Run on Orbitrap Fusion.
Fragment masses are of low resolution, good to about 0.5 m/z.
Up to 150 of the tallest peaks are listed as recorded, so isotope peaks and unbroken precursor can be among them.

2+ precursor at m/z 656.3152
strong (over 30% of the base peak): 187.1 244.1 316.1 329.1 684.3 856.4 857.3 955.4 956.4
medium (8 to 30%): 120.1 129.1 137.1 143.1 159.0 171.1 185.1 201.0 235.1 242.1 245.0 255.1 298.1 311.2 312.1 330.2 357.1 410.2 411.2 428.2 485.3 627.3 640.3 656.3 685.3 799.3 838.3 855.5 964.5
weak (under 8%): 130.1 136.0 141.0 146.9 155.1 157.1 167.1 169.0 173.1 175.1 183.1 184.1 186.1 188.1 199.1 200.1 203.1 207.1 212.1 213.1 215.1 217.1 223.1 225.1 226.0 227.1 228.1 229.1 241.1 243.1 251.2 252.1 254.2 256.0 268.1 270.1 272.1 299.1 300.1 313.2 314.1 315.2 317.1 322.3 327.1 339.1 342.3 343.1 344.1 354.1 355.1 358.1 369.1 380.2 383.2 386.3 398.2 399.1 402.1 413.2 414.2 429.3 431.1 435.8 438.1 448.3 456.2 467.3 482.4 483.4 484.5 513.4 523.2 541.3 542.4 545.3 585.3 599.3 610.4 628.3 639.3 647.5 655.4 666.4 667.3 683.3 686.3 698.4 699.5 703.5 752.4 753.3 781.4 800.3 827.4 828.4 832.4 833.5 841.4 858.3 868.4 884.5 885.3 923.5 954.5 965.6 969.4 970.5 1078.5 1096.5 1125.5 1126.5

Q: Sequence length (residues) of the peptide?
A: Residue count: 13.

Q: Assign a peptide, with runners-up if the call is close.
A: GEGLVGDGPVDMR[+10.0083]
Probability: 99%

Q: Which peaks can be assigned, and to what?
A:
mz,ion
159.0,a2
167.1,y1-18
169.0,b2-18
185.1,y1
187.1,b2
244.1,b3
298.1,y2-18
316.1,y2
329.1,a4
339.1,b4-18
357.1,b4
358.1,b4+i
428.2,a5
431.1,y3
456.2,b5
485.3,a6
627.3,y5
684.3,y6
799.3,y7
800.3,y7+i
838.3,y8-18
856.4,y8
857.3,y8+i
955.4,y9
956.4,y9+i
1125.5,y11
1126.5,y11+i

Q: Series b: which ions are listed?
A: b2, b3, b4 and b5.

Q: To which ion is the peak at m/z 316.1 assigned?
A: The annotation at m/z 316.1 is y2, which stands for the last 2 residues (MR), charge 1+.

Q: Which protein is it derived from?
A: Transcriptional repressor p66-alpha (GATAD2A, Q86YP4), residues 74 to 86.

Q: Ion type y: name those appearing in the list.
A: y1, y2, y3, y5, y6, y7, y8, y9 and y11.